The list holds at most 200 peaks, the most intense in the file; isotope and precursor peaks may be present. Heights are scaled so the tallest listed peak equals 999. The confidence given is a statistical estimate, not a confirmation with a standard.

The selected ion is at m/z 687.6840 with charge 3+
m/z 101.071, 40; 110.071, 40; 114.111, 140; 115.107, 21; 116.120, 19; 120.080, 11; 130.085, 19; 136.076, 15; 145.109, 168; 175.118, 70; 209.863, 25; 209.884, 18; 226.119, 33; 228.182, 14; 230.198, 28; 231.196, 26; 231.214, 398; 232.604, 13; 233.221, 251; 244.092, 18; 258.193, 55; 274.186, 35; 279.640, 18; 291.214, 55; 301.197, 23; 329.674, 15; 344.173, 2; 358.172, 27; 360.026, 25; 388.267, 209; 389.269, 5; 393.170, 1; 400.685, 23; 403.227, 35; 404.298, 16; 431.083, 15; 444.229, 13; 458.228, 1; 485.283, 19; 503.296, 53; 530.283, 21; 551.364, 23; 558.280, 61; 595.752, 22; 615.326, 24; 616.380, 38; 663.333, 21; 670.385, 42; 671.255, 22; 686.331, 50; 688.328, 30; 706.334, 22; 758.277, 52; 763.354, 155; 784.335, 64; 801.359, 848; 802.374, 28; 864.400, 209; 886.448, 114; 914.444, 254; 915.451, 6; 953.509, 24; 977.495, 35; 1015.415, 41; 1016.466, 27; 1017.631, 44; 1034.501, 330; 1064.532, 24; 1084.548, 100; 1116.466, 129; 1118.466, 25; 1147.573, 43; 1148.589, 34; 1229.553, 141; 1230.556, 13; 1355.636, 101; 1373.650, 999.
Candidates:
1) [iTRAQ4plex]-EFHQDLIGLTGTSDEVR [high]
Modifications: an iTRAQ 4-plex tag on the N-terminus; Monoisotopic mass: 2060.0296 Da; Mass error: +0.3 ppm; Bonds covered: 11 of 16; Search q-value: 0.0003; Measured neutral mass: 2060.030 Da; Order not fixed by the main ion series: E1-H3, Q4-D5, T12-D14
What each peak is: 101.071 Q immonium | 110.071 H immonium | 114.111 tag reporter | 115.107 tag reporter | 116.120 tag reporter | 120.080 F immonium | 145.109 intact tag | 175.118 y(1) | 274.186 y(2) | 279.640 b(3)++ | 403.227 y(3) | 530.283 a(3) | 558.280 b(3) | 706.334 y(6) | 763.354 y(7) | 784.335 b(5)-NH3 | 801.359 b(5) | 864.400 y(8) | 886.448 a(6) | 914.444 b(6) | 915.451 b(6) 13C | 977.495 y(9) | 1034.501 y(10) | 1084.548 b(8) | 1147.573 y(11)

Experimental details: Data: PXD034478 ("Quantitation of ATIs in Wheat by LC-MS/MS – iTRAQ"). The study covers Triticum aestivum and Triticum turgidum subsp. durum. Experimental condition: material: wholemeal flour (grain); extract: total extractable protein (50% 1-propanol, Tris-HCl, DTT), tryptic peptides; itraq mix: control cultivar (114, 116) and ATI-silenced line (115, 117). Proteolysis: trypsin. Data acquired on Q Exactive HF.